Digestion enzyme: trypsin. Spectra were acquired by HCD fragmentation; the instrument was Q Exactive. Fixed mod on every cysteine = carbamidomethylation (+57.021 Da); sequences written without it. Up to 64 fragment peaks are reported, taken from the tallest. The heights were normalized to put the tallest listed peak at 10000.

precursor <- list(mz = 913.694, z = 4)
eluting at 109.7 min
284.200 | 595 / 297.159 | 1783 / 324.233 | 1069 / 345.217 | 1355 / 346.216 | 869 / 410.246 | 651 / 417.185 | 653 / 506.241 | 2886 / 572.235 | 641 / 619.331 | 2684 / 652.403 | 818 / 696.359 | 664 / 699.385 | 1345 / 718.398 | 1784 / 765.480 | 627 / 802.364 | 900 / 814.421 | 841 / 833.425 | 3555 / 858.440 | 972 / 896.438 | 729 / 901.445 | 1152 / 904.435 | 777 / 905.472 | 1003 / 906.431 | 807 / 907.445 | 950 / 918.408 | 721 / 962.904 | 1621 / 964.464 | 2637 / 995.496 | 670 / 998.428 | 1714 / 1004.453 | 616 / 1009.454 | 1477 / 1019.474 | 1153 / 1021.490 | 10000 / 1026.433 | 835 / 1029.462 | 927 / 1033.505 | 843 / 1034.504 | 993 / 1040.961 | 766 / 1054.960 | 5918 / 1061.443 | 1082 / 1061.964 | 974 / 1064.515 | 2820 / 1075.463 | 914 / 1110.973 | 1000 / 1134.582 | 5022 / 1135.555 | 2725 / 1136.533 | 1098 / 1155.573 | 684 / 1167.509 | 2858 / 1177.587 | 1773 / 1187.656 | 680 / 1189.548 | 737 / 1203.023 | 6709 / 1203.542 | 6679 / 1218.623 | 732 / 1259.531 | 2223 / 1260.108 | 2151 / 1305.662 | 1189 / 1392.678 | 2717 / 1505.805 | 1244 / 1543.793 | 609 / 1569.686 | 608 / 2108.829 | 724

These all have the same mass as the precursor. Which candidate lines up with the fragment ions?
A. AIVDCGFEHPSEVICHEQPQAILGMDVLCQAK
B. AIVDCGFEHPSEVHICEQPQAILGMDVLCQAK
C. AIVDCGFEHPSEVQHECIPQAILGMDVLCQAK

Option: C; peptide: AIVDCGFEHPSEVQHECIPQAILGMDVLCQAK. The matched b and y ions number 15 for A, 15 for B and 18 for C.

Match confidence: 0.99
Marked peaks: [(346.22, "y3"), (506.24, "y4"), (619.33, "y5"), (718.40, "y6"), (833.43, "y7"), (964.46, "y8"), (1021.49, "y9"), (1134.58, "y10"), (1543.79, "y14"), (1155.57, "y20^2"), (284.20, "b3"), (1029.46, "b9"), (1569.69, "b14"), (918.41, "b16^2"), (998.43, "b17^2"), (1054.96, "b18^2"), (1167.51, "b20^2"), (1203.02, "b21^2"), (802.36, "b21^3"), (1004.45, "y9-NH3"), (1033.51, "y18-NH3^2"), (297.16, "int PQA"), (417.19, "int LGMD")]